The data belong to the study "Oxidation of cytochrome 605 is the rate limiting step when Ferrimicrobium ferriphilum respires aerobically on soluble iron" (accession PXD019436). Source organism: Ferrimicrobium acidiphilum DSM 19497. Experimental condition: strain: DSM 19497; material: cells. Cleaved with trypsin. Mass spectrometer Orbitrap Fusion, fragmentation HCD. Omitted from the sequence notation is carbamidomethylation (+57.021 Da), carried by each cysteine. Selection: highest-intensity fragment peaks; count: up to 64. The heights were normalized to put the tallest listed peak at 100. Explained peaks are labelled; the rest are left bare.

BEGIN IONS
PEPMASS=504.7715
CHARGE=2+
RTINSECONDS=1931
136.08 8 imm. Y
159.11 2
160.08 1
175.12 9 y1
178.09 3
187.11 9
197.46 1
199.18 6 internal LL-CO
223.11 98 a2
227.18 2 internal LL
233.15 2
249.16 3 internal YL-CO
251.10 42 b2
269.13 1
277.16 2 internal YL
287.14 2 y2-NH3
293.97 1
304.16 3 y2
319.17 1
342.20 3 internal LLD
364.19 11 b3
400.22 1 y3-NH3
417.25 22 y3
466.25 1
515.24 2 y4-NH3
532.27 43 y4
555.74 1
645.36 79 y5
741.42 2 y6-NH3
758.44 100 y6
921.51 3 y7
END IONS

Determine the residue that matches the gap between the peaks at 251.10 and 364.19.
Gap: 113.09 | Match: leucine or isoleucine (L/I) | Residue mass: 113.08

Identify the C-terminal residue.
R, arginine.

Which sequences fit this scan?
SYLLDIER
Certainty: almost certain

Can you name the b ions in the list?
b2 and b3.

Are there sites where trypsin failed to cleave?
It has none.

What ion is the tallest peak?
Assignment for m/z 758.44: y6, i.e. the last 6 residues (LLDIER), charge 1+.